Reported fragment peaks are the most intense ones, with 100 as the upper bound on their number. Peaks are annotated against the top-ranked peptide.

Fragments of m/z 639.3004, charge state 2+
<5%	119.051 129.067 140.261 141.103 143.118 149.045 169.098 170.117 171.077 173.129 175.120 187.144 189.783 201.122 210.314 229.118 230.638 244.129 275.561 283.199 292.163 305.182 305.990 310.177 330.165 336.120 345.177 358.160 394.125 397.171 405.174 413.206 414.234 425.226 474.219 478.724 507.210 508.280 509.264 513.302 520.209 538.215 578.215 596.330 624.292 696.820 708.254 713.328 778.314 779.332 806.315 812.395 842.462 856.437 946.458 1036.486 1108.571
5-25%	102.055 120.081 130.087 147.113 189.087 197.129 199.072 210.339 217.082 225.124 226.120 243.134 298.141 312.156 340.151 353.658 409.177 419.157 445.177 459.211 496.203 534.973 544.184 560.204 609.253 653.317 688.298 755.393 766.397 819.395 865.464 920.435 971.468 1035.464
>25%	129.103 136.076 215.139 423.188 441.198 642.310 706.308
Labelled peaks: 102.055 = a1, 129.103 = y1-H2O, 130.087 = y1-NH3, 141.103 = PA-CO internal, 147.113 = y1, 169.098 = PA internal, 189.087 = DT-CO internal, 199.072 = DT-H2O internal, 201.122 = LD-CO internal, 215.139 = a2, 217.082 = DT internal, 225.124 = b2-H2O, 229.118 = LD internal, 243.134 = b2, 244.129 = y2-H2O, 298.141 = PAE internal, 330.165 = a3, 340.151 = b3-H2O, 345.177 = y3-CH4SO, 353.658 = y6²⁺, 358.160 = b3, 409.177 = y3, 441.198 = b4-H2O, 445.177 = PAEM[Oxidation] internal, 459.211 = b4, 474.219 = y4-CH4SO, 520.209 = y4-H2O, 538.215 = y4, 560.204 = PAEM[Oxidation]D internal, 609.253 = y5, 642.310 = y6-CH4SO, 688.298 = y6-H2O, 706.308 = y6, 755.393 = y7-CH4SO, 819.395 = y7, 856.437 = y8-CH4SO, 920.435 = y8, 971.468 = y9-CH4SO, 1035.464 = y9
Possible peptides: {"ELDTLPAEM[Oxidation]DK": "very high"}
PTMs: oxidation on M9 | Theoretical neutral mass: 1276.5857 Da | Explained intensity: 64% | Bond coverage: 8 of 10

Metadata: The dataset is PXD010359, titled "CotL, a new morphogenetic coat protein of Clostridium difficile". The specimen is from Clostridioides difficile 630. The sample: strain: 630; material: spores; extract: total spore proteins, urea 8 M. The proteins underwent trypsin digestion. MS instrument: Q Exactive HF | fragmentation: HCD.